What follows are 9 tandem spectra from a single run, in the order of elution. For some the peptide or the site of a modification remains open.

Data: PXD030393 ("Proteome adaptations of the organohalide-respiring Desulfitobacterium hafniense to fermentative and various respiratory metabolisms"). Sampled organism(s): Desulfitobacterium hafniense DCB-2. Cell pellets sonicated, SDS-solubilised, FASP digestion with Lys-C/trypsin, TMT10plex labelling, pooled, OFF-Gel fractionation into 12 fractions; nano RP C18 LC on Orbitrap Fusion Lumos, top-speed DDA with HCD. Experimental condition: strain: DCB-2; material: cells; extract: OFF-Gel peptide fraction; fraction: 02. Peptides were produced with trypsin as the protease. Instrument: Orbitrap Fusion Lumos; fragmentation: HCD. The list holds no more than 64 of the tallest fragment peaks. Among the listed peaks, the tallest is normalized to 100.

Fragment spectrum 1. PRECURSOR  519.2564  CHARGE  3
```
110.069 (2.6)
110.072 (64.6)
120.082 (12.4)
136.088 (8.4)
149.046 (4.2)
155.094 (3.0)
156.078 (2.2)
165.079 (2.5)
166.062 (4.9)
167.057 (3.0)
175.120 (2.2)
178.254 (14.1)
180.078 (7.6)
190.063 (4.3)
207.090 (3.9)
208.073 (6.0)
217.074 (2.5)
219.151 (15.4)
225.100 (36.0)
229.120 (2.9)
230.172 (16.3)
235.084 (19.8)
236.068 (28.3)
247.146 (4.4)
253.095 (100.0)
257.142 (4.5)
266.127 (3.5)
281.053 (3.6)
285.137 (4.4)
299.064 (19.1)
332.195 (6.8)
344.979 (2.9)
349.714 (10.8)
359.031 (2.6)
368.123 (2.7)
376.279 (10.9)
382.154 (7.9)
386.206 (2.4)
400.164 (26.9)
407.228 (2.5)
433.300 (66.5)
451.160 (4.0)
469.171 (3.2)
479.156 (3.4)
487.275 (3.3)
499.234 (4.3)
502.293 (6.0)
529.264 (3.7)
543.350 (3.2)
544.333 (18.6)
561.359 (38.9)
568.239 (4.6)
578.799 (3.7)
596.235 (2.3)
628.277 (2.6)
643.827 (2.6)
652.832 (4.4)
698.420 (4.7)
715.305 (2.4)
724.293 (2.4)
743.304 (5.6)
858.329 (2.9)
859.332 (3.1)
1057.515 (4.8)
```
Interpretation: DHFVEDDHQGK[+229.1629], near certain, 99%
Modifications: a TMT 6/10/11-plex tag on K11
Backbone bonds with an ion: 9 of 10
Labelled peaks: 253.095 b2; 433.300 y2; 110.072 imm. H; 561.359 y3; 225.100 a2; 400.164 b3; 235.084 b2-H2O; 544.333 y3-NH3; 230.172 whole tag; 219.151 int(FV-CO); 120.082 imm. F; 376.279 y1; 349.714 y4 2+; 382.154 b3-H2O; 743.304 b6; 1057.515 y7; 698.420 y4; 257.142 int(HF-CO); 285.137 int(HF); 247.146 int(FV); 499.234 b4; 529.264 y7 2+; 578.799 y8 2+; 266.127 int(HQ); 543.350 y3-H2O; 859.332 b7 13C; 858.329 b7; 229.120 int(VE); 368.123 int(DDH); 628.277 b5; 407.228 y5 2+; 715.305 a6

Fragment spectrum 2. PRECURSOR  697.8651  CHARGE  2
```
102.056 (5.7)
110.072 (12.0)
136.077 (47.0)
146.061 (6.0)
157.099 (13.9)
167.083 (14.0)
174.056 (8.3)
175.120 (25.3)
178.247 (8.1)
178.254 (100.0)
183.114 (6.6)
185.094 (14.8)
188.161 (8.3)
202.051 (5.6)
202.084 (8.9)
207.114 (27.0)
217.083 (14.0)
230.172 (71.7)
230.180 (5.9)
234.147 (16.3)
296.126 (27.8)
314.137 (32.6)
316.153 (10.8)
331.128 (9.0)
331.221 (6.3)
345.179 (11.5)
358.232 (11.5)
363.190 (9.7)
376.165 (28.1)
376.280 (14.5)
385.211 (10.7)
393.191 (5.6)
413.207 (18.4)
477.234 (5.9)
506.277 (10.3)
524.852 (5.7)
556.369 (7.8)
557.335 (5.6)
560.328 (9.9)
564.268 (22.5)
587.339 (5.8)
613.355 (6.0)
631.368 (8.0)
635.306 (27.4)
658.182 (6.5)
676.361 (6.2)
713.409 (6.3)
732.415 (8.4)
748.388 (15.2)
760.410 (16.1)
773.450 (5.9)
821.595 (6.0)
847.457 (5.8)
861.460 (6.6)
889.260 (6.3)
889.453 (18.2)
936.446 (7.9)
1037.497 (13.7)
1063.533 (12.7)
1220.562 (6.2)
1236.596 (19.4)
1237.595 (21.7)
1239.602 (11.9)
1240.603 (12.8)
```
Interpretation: [+229.1629]-QTTAEEIW[+31.9898]R, very likely, 90%
Modifications: a TMT 6/10/11-plex tag on the N-terminus and dioxidation on W8
Backbone bonds with an ion: 8 of 8
Labelled peaks: 230.172 whole tag; 376.165 y2-NH3; 175.120 y1; 889.453 b6; 760.410 b5; 1037.497 y8; 358.232 b1; 506.277 y3; 560.328 b3; 732.415 a5; 631.368 b4; 936.446 y7; 861.460 a6; 613.355 b4-H2O; 102.056 imm. E; 393.191 y2

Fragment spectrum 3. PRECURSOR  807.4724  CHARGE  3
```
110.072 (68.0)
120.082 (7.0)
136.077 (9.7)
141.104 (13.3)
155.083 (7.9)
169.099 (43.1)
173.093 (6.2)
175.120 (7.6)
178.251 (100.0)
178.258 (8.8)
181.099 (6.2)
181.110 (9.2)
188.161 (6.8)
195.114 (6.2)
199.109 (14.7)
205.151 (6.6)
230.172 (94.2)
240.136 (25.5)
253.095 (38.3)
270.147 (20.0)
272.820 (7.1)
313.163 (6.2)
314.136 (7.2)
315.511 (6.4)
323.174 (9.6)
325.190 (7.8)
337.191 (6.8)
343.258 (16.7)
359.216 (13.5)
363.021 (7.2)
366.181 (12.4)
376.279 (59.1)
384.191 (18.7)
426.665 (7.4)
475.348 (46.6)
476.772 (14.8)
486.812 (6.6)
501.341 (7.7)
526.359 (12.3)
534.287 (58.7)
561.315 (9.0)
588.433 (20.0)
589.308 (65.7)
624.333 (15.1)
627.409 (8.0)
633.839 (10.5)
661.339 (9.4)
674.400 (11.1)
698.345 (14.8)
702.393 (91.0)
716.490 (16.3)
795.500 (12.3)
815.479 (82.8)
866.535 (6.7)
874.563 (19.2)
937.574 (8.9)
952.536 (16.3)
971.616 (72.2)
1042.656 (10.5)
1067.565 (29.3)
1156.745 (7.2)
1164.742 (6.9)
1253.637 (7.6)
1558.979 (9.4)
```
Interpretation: [+229.1629]-ETEIIHDPTLAPGTQIVK[+229.1629], near certain, 99%
Modifications: a TMT 6/10/11-plex tag on the N-terminus and a TMT 6/10/11-plex tag on K18
Backbone bonds with an ion: 13 of 17
Labelled peaks: 230.172 whole tag; 702.393 b4; 815.479 b5; 971.616 y7; 110.072 imm. H; 589.308 b3; 376.279 y1; 534.287 b7 2+; 475.348 y2; 169.099 int(AP); 253.095 int(HD); 1067.565 b7; 588.433 y3; 874.563 y6; 384.191 int(PGTQ); 716.490 y4; 952.536 b6; 624.333 b9-H2O 2+; 476.772 b6 2+; 199.109 int(PT); 359.216 b1; 141.104 int(AP-CO); 366.181 int(IHD); 674.400 a4; 1042.656 y8; 561.315 a3; 155.083 int(PG); 314.136 int(DPT); 181.099 int(PT-H2O)

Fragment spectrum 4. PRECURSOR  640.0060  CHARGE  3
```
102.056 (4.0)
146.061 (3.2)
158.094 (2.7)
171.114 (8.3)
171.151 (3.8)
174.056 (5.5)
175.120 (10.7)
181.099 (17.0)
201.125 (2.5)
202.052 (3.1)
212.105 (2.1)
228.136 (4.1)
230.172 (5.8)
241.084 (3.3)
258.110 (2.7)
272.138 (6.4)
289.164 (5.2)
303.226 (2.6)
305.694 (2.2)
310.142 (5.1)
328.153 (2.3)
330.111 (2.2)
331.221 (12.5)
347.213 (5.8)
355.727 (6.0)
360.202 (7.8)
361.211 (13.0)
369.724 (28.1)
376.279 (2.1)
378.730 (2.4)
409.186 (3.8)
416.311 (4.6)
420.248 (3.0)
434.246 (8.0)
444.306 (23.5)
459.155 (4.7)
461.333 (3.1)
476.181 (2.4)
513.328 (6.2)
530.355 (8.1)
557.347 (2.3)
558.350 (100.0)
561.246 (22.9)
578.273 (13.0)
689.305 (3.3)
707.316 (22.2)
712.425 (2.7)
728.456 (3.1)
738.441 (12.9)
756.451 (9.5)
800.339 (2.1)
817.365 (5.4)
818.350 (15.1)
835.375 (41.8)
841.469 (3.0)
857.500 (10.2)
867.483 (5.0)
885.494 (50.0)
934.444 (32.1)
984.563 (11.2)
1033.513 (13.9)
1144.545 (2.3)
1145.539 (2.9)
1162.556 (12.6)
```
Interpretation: [+229.1629]-TLNPTEVVQEW[+31.9898]ANR, very likely, 90%
Modifications: a TMT 6/10/11-plex tag on the N-terminus and dioxidation on W11
Backbone bonds with an ion: 12 of 13
Labelled peaks: 558.350 b3; 885.494 b6; 835.375 y6; 934.444 y7; 444.306 b2; 561.246 y4-NH3; 707.316 y5; 818.350 y6-NH3; 1033.513 y8; 578.273 y4; 738.441 b5-H2O; 1162.556 y9; 331.221 b1; 984.563 b7; 175.120 y1; 857.500 a6; 756.451 b5; 530.355 a3; 360.202 y3; 272.138 y2-NH3; 230.172 whole tag; 817.365 y6-H2O; 289.164 y2; 310.142 int(PTE-H2O); 867.483 b6-H2O; 416.311 a2; 228.136 int(LN); 102.056 imm. E; 409.186 y6-H2O 2+; 689.305 y5-H2O; 728.456 a5; 1145.539 y9-NH3; 158.094 y1-NH3; 258.110 int(QE); 303.226 a1; 476.181 int(QEW[+31.9898]); 1144.545 y9-H2O; 328.153 int(PTE); 212.105 int(NP)

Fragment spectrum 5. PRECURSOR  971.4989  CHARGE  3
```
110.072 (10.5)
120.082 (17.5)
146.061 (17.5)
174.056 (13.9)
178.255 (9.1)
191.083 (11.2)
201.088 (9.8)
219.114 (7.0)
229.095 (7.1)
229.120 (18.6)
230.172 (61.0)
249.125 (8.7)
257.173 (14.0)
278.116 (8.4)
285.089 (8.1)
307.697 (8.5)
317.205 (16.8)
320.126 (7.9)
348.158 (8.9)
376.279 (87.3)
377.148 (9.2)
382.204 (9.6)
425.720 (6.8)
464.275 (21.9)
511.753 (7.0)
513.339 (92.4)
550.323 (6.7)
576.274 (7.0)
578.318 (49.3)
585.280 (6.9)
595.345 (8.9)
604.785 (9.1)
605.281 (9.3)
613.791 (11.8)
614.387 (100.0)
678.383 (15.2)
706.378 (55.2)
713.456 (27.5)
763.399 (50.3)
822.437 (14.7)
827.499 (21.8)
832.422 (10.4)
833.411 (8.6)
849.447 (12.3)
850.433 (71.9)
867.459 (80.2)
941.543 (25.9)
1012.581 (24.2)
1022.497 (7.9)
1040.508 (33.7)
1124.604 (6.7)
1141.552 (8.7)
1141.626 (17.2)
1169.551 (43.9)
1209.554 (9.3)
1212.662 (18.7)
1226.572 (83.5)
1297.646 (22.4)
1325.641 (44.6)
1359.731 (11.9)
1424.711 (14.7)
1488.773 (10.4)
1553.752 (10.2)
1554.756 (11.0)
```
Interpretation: [+229.1629]-SFNQGSW[+3.9949]EGVVEFAEANNVTHK[+229.1629], very likely, 90%
Modifications: a TMT 6/10/11-plex tag on the N-terminus, oxidation to kynurenine on W7 and a TMT 6/10/11-plex tag on K22
Backbone bonds with an ion: 21 of 21
Labelled peaks: 614.387 y3; 513.339 y2; 376.279 y1; 1226.572 b9; 850.433 b6; 230.172 whole tag; 706.378 b4; 763.399 b5; 578.318 b3; 1325.641 b10; 1169.551 b8; 1040.508 b7; 713.456 y4; 941.543 y6; 1012.581 y7; 1297.646 a10; 464.275 b2; 827.499 y5; 1212.662 y9; 229.120 int(VE); 120.082 imm. F; 1141.626 y8; 317.205 b1; 678.383 a4; 822.437 a6; 1424.711 b11; 257.173 y2 2+; 1359.731 y10; 1554.756 b12 13C; 110.072 imm. H; 832.422 b6-H2O; 1488.773 y11; 1553.752 b12; 201.088 int(AE); 1209.554 b9-NH3; 377.148 int(W[+3.9949]EG); 348.158 int(EFA); 1141.552 a8; 833.411 b6-NH3; 307.697 y3 2+; 278.116 int(SW[+3.9949]); 1022.497 b7-H2O; 320.126 int(W[+3.9949]E); 229.095 int(NN); 219.114 int(FA); 1124.604 y8-NH3; 550.323 a3

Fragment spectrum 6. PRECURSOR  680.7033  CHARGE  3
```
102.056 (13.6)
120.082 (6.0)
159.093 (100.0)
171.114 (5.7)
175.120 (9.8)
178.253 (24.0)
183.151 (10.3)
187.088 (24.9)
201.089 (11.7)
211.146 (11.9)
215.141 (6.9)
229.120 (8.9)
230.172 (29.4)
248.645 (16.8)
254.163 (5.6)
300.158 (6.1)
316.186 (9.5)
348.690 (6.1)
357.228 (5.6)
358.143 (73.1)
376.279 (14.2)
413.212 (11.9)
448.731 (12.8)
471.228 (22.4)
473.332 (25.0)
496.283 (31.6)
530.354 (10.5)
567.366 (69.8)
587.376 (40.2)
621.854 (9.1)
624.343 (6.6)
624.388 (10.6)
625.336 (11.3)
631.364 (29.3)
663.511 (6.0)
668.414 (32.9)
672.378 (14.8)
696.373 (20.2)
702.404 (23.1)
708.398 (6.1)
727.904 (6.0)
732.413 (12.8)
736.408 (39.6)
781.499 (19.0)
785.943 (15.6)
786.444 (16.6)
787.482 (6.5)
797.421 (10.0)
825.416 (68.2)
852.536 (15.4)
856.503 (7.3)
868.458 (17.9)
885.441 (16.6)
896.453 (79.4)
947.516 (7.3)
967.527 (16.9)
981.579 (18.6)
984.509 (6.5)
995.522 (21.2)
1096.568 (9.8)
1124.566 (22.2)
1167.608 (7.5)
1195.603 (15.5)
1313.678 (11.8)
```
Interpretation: RPEELAEAVEALTPLVM[+15.9949]R, very likely, 90% or RPEELAEAVEALTP[+15.9949]LVMR, long shot, 5%
Modifications: oxidation on M17
Backbone bonds with an ion: 11 of 17
Labelled peaks, taking the likeliest candidate: 896.453 b8; 567.366 y5-CH4SO; 825.416 b7; 668.414 y6-CH4SO; 631.364 y5; 1124.566 b10; 995.522 b9; 696.373 b6; 781.499 y7-CH4SO; 981.579 y9-CH4SO; 868.458 a8; 967.527 a9; 1195.603 b11; 852.536 y8-CH4SO; 102.056 imm. E; 732.413 y6; 448.731 b8 2+; 413.212 b7 2+; 625.336 b5; 797.421 a7; 175.120 y1; 1096.568 a10; 316.186 y5 2+; 1167.608 a11; 300.158 int(EAV); 348.690 b6 2+; 357.228 y3-CH4SO; 254.163 b2

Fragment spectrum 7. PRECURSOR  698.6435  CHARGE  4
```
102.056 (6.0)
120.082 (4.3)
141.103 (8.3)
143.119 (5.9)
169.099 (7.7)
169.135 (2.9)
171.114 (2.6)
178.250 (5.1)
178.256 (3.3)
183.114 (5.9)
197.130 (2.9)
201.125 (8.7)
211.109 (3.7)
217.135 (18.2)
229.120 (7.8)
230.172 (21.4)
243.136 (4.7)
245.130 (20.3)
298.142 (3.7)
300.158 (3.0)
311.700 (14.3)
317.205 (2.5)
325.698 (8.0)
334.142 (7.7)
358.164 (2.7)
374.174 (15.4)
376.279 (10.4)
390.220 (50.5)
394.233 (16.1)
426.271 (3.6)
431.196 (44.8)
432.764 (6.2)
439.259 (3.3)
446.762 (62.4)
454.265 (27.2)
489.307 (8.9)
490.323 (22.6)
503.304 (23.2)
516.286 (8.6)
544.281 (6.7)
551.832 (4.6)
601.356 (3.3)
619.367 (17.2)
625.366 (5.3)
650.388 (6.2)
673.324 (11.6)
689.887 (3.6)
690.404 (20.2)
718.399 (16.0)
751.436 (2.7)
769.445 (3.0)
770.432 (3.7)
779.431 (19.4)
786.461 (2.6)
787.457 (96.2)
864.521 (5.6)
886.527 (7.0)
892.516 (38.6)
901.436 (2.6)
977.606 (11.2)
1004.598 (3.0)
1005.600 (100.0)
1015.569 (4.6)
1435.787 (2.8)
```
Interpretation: [+229.1629]-SHPVELIPFEGIEVEVPAQ[+0.9840]NK[+229.1629], near certain, 99%
Modifications: a TMT 6/10/11-plex tag on the N-terminus, deamidation on Q19 and a TMT 6/10/11-plex tag on K21
Backbone bonds with an ion: 17 of 20
Labelled peaks: 1005.600 b7; 787.457 y5; 446.762 b6 2+; 390.220 b5 2+; 431.196 int(PFEG); 892.516 b6; 454.265 b2; 503.304 b7 2+; 490.323 y2; 230.172 whole tag; 245.130 int(PF); 690.404 y4; 779.431 b5; 217.135 int(PF-CO); 619.367 y3; 394.233 y5 2+; 718.399 b11 2+; 374.174 int(PFE); 673.324 int(PFEGIE); 977.606 a7; 376.279 y1; 201.125 int(VE-CO); 141.103 int(PA-CO); 325.698 b4 2+; 229.120 int(VE); 334.142 int(FEG); 169.099 int(PA); 886.527 y6; 544.281 int(PFEGI); 650.388 b4; 102.056 imm. E; 143.119 int(GI-CO); 864.521 a6; 625.366 b9 2+; 243.136 int(EL); 1015.569 y7; 551.832 b8 2+; 120.082 imm. F; 298.142 int(PAQ[+0.9840]); 211.109 int(VE-H2O); 770.432 y5-NH3; 426.271 a2; 689.887 b10 2+; 439.259 int(PVEL); 601.356 y3-H2O; 300.158 int(EGI); 197.130 int(PV); 169.135 int(PV-CO); 1435.787 b11; 751.436 a5; 358.164 int(EVE); 171.114 int(GI); 317.205 b1

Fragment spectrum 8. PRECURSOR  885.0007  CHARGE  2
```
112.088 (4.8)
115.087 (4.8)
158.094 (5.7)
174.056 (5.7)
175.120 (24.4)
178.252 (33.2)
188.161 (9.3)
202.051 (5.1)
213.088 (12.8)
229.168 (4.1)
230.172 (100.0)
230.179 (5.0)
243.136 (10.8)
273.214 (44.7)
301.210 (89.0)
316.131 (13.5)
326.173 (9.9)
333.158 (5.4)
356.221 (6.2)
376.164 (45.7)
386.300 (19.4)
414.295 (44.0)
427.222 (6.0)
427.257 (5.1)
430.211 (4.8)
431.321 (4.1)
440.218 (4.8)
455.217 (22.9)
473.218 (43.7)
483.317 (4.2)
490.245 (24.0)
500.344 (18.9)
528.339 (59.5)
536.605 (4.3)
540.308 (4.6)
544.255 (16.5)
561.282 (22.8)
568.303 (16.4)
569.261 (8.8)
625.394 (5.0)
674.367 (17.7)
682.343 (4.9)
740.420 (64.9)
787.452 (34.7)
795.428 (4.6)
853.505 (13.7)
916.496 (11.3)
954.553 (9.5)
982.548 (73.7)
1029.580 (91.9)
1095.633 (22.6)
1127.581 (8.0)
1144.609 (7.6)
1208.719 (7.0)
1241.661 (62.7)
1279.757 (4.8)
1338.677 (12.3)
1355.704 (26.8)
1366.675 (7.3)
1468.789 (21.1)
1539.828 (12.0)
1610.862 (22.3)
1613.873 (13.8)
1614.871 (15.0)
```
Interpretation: [+229.1629]-ALNPDLEIIAPW[+31.9898]R, very likely, 90%
Modifications: a TMT 6/10/11-plex tag on the N-terminus and dioxidation on W12
Backbone bonds with an ion: 11 of 12
Labelled peaks: 230.172 whole tag; 1029.580 y8; 301.210 b1; 982.548 b7; 740.420 b5; 1241.661 y10; 528.339 b3; 376.164 y2-NH3; 273.214 a1; 414.295 b2; 473.218 y3-NH3; 787.452 y6; 1355.704 y11; 175.120 y1; 490.245 y3; 455.217 int(PDLE); 561.282 y4; 1095.633 b8; 1468.789 y12; 386.300 a2; 500.344 a3; 674.367 y5; 544.255 y4-NH3; 568.303 int(PDLEI); 853.505 b6; 316.131 int(PW[+31.9898]); 213.088 int(PD); 1338.677 y11-NH3; 916.496 y7; 243.136 int(LE); 326.173 int(PDL); 954.553 a7; 1127.581 y9-NH3; 1144.609 y9; 1208.719 b9; 356.221 int(LEI); 158.094 y1-NH3; 427.257 int(EIIA); 625.394 b4; 112.088 imm. R-NH3; 1279.757 b10; 440.218 int(LNPD)

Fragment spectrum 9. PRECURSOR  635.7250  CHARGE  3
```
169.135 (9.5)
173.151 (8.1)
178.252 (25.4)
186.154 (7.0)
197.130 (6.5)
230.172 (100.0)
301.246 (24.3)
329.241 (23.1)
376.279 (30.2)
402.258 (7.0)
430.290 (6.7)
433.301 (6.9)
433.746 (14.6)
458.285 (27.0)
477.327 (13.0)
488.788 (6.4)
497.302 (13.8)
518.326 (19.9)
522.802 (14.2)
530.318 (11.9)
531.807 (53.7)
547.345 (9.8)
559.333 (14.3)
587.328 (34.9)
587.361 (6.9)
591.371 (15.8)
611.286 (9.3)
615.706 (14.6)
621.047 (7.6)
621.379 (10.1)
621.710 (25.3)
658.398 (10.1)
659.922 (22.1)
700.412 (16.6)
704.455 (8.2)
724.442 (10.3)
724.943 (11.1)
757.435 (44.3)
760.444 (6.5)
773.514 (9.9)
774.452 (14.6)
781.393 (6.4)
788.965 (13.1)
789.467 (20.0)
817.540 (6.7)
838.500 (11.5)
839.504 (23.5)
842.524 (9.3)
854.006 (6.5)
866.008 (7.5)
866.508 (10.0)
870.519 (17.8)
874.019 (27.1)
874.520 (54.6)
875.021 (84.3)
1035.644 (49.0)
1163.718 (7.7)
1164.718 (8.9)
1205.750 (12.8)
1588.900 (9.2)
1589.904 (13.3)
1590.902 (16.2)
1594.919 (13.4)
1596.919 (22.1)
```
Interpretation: no reliable match